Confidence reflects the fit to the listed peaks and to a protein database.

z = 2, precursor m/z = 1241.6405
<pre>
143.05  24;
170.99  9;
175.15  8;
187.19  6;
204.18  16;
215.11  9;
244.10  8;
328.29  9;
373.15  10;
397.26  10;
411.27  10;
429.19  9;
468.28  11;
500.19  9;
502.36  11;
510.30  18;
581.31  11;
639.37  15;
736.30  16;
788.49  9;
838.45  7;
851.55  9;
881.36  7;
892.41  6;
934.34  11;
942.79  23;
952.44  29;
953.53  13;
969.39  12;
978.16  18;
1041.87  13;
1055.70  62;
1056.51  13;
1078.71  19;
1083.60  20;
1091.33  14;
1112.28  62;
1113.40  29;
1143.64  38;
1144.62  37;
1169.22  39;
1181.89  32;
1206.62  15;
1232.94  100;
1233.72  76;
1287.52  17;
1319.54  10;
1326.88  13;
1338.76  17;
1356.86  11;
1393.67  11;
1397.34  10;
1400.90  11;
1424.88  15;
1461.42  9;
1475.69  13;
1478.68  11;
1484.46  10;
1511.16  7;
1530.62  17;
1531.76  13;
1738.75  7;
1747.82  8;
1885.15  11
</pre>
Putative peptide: TLITVAHTDGNYLGNSWHEILK [high]
Mods: none
Calculated monoisotopic mass: 2481.2652 Da
Precursor mass error: +0.5 ppm
Bond coverage: 12 of 21
Residues the ladder does not order: T1-L2, T8-D9, G10-L13, G14-W17, L21-K22
Labelled peaks: y3 373.15; y4 502.36; y5 639.37; y9 1083.60; y13 1530.62; y16++ 942.79; y17++ 978.16; b2 215.11; b3 328.29; b4 429.19; b7 736.30; b9 952.44; b19++ 1055.70; b20++ 1112.28; b4-H2O 411.27; b5-H2O 510.30; b6-H2O 581.31; b9-H2O 934.34; a2 187.19; a5 500.19; prec-H2O++ 1232.94; b9 isotope 953.53; y13 isotope 1531.76

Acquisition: The origin of the sample is Mus musculus. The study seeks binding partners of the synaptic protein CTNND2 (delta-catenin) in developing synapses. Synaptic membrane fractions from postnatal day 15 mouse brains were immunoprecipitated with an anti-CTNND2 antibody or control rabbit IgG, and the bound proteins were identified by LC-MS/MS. Recorded for this sample: strain: Swiss; material: brain synaptic membrane fraction; time: postnatal day 15. The proteins were cleaved with trypsin. Instrument used: Orbitrap Fusion. Fragmentation used: HCD. Expect fragment mass errors of up to 0.5 m/z.